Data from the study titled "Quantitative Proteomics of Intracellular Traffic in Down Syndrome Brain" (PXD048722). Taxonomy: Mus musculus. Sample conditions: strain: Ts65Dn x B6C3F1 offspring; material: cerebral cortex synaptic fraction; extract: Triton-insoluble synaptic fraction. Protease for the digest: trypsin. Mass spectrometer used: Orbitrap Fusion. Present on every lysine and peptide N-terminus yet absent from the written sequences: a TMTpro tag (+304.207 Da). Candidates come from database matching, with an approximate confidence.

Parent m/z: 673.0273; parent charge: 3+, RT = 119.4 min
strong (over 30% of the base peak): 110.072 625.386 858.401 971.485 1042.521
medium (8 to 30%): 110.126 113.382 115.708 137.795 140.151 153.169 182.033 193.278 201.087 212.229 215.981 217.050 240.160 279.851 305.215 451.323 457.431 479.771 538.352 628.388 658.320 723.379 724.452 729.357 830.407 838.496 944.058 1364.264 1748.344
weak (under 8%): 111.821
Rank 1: SYCAEIAHNVSSK
Conf.: 0.99
Elemental formula: C75[13C]14H143N19[15N]4O27S
Precursor error: +0.3 ppm
Intensity explained: 68%
Bond coverage: 10 of 12
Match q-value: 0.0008
Organism: Mus musculus
Neutral mass: 2016.060 Da
Stretches of unproven order: S1-C3
Marked peaks:
m/z 451.323: y1 +K
m/z 538.352: y2 +S
m/z 625.386: y3 +S
m/z 724.452: y4 +V
m/z 838.496: y5 +N
m/z 658.320: b3 +SYC
m/z 729.357: b4 +A
m/z 858.401: b5 +E
m/z 971.485: b6 +I
m/z 1042.521: b7 +A
m/z 479.771: y6-NH3²⁺
m/z 723.379: y11-NH3²⁺
m/z 830.407: a5
m/z 201.087: int(AE)
m/z 110.072: immonium H
m/z 305.215: cleaved tag